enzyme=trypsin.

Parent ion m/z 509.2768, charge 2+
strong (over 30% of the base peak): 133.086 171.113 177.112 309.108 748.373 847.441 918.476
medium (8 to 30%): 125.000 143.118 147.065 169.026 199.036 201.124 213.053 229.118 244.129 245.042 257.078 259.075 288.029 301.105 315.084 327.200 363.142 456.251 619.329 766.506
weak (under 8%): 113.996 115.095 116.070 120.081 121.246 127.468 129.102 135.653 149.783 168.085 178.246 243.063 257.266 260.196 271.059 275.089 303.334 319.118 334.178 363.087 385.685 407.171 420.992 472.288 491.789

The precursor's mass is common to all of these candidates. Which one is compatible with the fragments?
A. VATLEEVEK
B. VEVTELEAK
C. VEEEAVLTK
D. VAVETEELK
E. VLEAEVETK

Choice D (VAVETEELK). Matched b and y ion counts: 3 for A, 2 for B, 2 for C, 6 for D and 1 for E.

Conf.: 0.99
Fragment ions:
129.102,y1-H2O+
143.118,a2+
171.113,b2+
260.196,y2+
619.329,y5+
748.373,y6+
847.441,y7+
918.476,y8+